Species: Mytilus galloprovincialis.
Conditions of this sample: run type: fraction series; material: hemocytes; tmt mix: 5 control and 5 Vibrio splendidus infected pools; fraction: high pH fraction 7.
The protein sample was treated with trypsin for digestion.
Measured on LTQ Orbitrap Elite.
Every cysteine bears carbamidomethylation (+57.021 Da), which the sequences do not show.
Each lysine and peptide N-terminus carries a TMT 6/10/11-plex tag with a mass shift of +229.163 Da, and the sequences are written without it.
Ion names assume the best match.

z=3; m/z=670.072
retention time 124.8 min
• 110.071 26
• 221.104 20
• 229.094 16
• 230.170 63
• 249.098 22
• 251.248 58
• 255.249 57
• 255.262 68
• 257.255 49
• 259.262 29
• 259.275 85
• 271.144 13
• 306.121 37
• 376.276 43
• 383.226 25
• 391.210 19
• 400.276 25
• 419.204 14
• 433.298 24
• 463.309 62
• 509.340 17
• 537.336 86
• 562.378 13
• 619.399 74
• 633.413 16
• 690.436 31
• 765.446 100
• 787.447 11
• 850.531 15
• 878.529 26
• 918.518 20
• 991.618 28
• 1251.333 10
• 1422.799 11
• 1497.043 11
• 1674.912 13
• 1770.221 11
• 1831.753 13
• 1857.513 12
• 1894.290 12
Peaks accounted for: 376.276 (y1 +K); 463.309 (y2 +S); 562.378 (y3 +V); 619.399 (y4 +G); 690.436 (y5 +A); 918.518 (y7 +NN); 400.276 (b2 +IG); 537.336 (b3 +H); 765.446 (b5 +ID); 383.226 (b5++); 878.529 (b6 +L); 991.618 (b7 +L); 787.447 (y6-NH3); 509.340 (a3); 850.531 (a6); 229.094 (int(NN)); 110.071 (imm. H); 230.170 (intact tag)
Likeliest peptide: IGHIDLLVNNAGVSK [99%]
Theoretical neutral mass: 2007.1883 Da; Matched intensity: 53%; Bond coverage: 11 of 14; Protein match: L-xylulose reductase (MGAL_10B077652, A0A8B6DNJ5); Position in protein: 74-88; Taxon: Mytilus galloprovincialis; Stretches of unproven order: I1-G2, I4-D5